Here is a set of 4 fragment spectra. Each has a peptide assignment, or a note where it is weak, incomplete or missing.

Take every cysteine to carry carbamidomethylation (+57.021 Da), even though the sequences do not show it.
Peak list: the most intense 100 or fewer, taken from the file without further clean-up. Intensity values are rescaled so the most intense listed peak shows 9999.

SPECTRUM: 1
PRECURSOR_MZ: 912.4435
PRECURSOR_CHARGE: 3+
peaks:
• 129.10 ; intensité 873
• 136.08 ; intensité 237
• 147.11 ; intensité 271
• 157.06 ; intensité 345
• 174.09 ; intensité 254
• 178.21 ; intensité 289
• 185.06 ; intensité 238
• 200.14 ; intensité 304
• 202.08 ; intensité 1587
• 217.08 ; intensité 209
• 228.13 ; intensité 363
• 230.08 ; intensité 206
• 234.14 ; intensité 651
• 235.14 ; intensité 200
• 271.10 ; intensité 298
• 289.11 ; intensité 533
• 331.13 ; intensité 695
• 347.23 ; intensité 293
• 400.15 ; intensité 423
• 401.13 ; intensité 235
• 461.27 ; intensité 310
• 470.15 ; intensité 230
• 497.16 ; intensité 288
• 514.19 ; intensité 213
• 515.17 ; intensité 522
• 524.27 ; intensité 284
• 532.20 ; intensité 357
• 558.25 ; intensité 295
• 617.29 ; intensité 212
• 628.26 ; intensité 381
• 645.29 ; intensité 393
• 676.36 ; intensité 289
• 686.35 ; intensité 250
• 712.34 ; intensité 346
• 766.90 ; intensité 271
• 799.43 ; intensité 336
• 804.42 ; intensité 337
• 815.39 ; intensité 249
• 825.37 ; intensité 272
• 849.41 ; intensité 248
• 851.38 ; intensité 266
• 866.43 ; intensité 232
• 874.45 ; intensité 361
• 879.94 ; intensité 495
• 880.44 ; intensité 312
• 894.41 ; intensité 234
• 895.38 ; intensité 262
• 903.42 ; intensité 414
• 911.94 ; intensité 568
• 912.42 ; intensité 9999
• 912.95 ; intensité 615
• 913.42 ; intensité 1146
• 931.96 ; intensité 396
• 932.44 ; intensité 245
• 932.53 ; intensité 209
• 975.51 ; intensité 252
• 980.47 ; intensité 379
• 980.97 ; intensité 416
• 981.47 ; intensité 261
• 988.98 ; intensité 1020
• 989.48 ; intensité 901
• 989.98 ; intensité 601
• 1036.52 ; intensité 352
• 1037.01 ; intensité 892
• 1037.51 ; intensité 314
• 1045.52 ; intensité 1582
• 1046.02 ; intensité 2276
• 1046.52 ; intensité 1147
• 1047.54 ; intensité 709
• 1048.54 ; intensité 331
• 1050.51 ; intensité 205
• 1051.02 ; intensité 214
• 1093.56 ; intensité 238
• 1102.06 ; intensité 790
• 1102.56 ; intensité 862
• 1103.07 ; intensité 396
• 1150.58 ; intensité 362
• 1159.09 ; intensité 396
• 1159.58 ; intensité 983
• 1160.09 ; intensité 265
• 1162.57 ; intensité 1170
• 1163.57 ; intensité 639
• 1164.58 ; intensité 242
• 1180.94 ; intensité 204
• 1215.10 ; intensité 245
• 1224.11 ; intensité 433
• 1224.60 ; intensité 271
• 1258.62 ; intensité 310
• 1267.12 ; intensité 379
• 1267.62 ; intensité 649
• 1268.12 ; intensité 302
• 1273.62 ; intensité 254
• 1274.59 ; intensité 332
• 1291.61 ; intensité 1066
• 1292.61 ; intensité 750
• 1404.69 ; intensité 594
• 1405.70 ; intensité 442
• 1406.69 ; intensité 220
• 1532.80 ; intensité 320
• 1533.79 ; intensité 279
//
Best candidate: SNSENILNDSQKIEN[+0.9840]DKQNTNLSK as its M+1 isotope (prob. 99%)
Cleavages seen: 19 of 23
Fragment ions: 129.10 y1-H2O, 147.11 y1, 174.09 a2, 185.06 b2-NH3, 200.14 NI-CO internal, 202.08 b2, 217.08 SE internal, 228.13 NI internal, 230.08 ND internal, 234.14 y2, 235.14 y2 M+1, 271.10 b3-H2O, 289.11 b3, 331.13 NSE internal, 347.23 y3, 400.15 b4-H2O, 401.13 b4-NH3, 461.27 y4, 514.19 b5-H2O, 515.17 b5-NH3, 524.27 y9 2+, 532.20 b5, 617.29 a6, 628.26 b6-NH3, 645.29 b6, 676.36 y6, 766.90 y13 2+, 804.42 y7, 874.45 y15 2+, 931.96 y16 2+, 932.44 y16 2+ M+1, 980.47 y17-NH3 2+, 980.97 y17-NH3 2+ M+1, 981.47 y17-NH3 2+ M+2, 988.98 y17 2+, 989.48 y17 2+ M+1, 989.98 y17 2+ M+2, 1036.52 y18-H2O 2+, 1037.01 y18-NH3 2+, 1037.51 y18-NH3 2+ M+1, 1045.52 y18 2+, 1046.02 y18 2+ M+1, 1046.52 y18 2+ M+2, 1047.54 y9, 1048.54 y9 M+1, 1093.56 y19-NH3 2+, 1102.06 y19 2+, 1102.56 y19 2+ M+1, 1103.07 y19 2+ M+2, 1150.58 y20-NH3 2+, 1159.09 y20 2+, 1159.58 y20 2+ M+1, 1160.09 y20 2+ M+2, 1162.57 y10, 1163.57 y10 M+1, 1164.58 y10 M+2, 1215.10 y21-NH3 2+, 1258.62 y22-NH3 2+, 1267.12 y22 2+, 1267.62 y22 2+ M+1, 1268.12 y22 2+ M+2, 1274.59 y11-NH3, 1291.61 y11, 1292.61 y11 M+1, 1404.69 y12, 1405.70 y12 M+1, 1406.69 y12 M+2, 1532.80 y13, 1533.79 y13 M+1

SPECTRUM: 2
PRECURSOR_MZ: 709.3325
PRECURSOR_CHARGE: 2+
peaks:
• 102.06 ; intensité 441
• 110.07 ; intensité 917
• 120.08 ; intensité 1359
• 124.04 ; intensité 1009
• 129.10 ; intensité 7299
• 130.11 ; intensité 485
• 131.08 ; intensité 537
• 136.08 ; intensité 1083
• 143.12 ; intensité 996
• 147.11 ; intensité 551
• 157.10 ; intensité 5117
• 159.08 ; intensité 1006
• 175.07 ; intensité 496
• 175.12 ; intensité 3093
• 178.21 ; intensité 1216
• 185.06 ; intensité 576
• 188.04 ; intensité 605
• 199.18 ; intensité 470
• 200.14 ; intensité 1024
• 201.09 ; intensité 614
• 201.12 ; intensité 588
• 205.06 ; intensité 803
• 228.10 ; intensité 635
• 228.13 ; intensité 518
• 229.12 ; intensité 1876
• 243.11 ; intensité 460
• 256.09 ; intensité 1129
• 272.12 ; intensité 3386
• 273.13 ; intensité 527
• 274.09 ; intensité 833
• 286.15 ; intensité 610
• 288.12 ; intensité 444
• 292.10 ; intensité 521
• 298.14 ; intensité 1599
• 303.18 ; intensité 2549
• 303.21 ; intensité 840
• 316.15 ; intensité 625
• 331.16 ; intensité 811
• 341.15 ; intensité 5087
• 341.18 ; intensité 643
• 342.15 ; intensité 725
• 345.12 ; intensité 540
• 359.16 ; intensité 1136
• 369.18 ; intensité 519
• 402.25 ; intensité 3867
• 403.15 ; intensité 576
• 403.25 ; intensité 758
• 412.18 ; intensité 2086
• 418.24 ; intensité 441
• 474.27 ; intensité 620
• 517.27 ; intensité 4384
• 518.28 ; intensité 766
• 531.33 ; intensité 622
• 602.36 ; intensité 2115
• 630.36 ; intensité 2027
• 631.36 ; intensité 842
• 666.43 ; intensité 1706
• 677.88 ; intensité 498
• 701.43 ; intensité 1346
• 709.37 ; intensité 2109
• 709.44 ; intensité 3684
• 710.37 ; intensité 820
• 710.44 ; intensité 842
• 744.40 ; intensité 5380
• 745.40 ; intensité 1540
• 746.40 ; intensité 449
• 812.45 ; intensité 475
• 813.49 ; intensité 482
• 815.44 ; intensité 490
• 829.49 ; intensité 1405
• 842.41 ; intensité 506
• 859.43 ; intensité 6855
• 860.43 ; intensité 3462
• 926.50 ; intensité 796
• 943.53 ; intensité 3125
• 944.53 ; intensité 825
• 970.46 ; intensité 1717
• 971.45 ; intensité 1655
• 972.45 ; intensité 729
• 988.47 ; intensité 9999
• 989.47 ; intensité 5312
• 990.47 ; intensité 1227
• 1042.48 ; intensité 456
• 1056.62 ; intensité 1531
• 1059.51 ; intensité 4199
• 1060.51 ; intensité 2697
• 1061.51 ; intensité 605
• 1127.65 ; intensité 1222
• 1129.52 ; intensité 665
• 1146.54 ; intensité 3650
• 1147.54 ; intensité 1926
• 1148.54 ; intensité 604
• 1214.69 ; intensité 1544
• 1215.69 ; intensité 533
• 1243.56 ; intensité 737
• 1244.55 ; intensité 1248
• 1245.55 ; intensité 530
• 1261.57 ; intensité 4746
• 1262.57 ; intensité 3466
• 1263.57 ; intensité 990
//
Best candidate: [+42.0106]-LDSAEDNLDVQR as its M+1 isotope (prob. 99%)
Cleavages seen: 11 of 11
Fragment ions: 102.06 Imm-E, 131.08 SA-CO internal, 159.08 SA internal, 175.12 y1, 200.14 NL-CO internal, 201.09 AE internal, 201.12 LD-CO internal, 228.13 NL internal, 229.12 LD internal, 286.15 y2-NH3, 288.12 SAE internal, 303.18 y2, 402.25 y3, 403.15 DSAE internal, 403.25 y3 M+1, 517.27 y4, 518.28 y4 M+1, 630.36 y5, 631.36 y5 M+1, 744.40 y6, 745.40 y6 M+1, 746.40 y6 M+2, 842.41 y7-NH3, 859.43 y7, 860.43 y7 M+1, 970.46 y8-H2O, 971.45 y8-H2O M+1, 972.45 y8-H2O M+2, 988.47 y8, 989.47 y8 M+1, 990.47 y8 M+2, 1042.48 y9-NH3, 1059.51 y9, 1060.51 y9 M+1, 1061.51 y9 M+2, 1129.52 y10-NH3, 1146.54 y10, 1147.54 y10 M+1, 1148.54 y10 M+2, 1243.56 y11-H2O, 1244.55 y11-NH3, 1245.55 y11-NH3 M+1, 1261.57 y11, 1262.57 y11 M+1, 1263.57 y11 M+2

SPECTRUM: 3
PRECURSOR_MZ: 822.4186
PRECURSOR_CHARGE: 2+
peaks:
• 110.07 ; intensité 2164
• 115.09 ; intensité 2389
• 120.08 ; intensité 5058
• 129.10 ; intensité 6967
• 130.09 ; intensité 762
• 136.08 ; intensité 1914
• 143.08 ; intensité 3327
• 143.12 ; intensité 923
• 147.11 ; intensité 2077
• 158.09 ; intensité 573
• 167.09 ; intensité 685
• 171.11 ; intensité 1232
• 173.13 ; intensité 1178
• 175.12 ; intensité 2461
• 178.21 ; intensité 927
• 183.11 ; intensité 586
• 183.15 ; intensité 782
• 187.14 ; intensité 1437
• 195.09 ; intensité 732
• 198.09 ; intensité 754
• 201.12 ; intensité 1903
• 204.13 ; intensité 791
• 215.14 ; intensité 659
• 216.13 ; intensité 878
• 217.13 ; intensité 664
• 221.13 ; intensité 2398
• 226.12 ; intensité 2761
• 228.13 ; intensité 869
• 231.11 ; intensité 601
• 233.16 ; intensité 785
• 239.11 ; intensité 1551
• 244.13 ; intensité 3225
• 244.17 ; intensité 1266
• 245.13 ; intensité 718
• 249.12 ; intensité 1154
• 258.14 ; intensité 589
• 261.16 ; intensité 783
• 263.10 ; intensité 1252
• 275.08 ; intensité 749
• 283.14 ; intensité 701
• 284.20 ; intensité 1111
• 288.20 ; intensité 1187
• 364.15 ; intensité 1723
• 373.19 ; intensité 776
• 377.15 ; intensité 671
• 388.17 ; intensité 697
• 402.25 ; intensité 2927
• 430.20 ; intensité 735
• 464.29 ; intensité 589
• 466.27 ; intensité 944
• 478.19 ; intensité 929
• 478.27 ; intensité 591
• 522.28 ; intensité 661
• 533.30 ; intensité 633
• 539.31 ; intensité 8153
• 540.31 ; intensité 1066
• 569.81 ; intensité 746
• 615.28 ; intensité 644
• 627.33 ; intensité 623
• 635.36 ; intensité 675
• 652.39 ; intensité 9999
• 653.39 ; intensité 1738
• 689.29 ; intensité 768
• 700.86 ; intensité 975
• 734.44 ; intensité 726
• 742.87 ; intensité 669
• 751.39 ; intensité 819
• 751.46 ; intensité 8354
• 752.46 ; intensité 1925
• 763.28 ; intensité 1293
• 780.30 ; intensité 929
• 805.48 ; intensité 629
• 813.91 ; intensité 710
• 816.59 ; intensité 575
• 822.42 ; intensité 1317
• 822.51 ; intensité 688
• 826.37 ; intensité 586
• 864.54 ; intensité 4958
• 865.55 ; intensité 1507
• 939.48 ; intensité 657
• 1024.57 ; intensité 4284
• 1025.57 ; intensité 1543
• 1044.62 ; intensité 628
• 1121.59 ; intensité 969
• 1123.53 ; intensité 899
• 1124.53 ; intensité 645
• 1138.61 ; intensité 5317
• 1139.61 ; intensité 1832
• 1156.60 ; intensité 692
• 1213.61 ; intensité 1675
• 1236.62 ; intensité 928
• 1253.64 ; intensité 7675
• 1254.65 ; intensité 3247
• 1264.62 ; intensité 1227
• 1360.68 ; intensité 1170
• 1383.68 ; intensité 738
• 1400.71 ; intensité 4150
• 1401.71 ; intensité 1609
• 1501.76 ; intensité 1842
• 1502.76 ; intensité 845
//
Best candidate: [+42.0106]-VTFDNCLVLHNIR as its M+1 isotope (prob. 90%)
Cleavages seen: 12 of 12
Fragment ions: 110.07 Imm-H, 120.08 Imm-F, 158.09 y1-NH3, 175.12 y1, 215.14 a2, 221.13 TF-CO internal, 228.13 NI internal, 231.11 TF-H2O internal, 249.12 TF internal, 263.10 FD internal, 275.08 NC internal, 288.20 y2, 364.15 TFD internal, 373.19 CLV internal, 377.15 FDN internal, 388.17 NCL internal, 402.25 y3, 478.19 TFDN internal, 478.27 LHNI internal, 522.28 y4-NH3, 539.31 y4, 540.31 y4 M+1, 569.81 y9 2+, 627.33 y10 2+, 635.36 y5-NH3, 652.39 y5, 653.39 y5 M+1, 700.86 y11 2+, 734.44 y6-NH3, 742.87 y12-NH3 2+, 751.39 y12 2+, 751.46 y6, 752.46 y6 M+1, 864.54 y7, 865.55 y7 M+1, 1024.57 y8, 1025.57 y8 M+1, 1121.59 y9-NH3, 1138.61 y9, 1139.61 y9 M+1, 1236.62 y10-NH3, 1253.64 y10, 1254.65 y10 M+1, 1383.68 y11-NH3, 1400.71 y11, 1401.71 y11 M+1, 1501.76 y12, 1502.76 y12 M+1

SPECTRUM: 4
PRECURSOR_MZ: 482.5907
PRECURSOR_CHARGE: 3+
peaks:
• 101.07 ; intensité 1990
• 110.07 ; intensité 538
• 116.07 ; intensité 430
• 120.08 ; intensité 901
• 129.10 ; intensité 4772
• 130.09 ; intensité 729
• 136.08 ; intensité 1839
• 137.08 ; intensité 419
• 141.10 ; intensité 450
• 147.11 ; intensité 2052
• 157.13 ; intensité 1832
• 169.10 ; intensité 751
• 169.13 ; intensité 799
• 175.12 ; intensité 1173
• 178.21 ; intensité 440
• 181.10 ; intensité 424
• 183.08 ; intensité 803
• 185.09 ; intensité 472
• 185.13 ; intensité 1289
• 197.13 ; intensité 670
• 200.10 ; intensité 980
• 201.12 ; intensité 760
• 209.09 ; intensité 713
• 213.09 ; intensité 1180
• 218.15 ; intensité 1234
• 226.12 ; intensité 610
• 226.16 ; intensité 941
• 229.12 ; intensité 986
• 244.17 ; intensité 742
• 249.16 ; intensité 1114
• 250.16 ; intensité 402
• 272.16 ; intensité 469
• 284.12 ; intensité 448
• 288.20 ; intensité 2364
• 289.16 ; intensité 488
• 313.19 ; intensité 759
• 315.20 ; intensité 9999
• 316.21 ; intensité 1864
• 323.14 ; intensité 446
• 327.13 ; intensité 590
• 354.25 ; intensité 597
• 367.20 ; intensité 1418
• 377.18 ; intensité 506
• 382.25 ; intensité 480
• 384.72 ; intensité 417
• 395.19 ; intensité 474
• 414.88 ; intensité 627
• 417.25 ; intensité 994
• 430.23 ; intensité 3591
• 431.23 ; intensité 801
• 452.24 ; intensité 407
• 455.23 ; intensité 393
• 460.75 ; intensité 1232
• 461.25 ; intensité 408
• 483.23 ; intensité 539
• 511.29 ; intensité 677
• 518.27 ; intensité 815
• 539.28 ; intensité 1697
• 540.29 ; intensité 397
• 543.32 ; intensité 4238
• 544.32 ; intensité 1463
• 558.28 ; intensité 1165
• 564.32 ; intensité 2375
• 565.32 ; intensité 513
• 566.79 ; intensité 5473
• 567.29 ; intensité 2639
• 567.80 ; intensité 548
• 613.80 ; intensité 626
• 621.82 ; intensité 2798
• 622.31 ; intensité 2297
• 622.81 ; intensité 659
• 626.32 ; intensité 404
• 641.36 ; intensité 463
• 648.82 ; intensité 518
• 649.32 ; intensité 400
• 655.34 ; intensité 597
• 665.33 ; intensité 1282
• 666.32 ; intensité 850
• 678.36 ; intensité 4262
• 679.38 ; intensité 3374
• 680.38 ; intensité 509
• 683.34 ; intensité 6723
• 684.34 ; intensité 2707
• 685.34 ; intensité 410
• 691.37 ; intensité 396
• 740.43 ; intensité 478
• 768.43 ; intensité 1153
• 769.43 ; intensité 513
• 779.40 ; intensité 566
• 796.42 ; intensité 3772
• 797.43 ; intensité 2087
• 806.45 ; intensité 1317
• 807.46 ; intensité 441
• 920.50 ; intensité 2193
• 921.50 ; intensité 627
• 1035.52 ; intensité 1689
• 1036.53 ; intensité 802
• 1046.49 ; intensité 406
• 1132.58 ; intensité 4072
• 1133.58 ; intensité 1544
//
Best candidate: no peptide assigned

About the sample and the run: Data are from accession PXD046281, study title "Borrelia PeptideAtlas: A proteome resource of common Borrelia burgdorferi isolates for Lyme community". Species: Borreliella burgdorferi.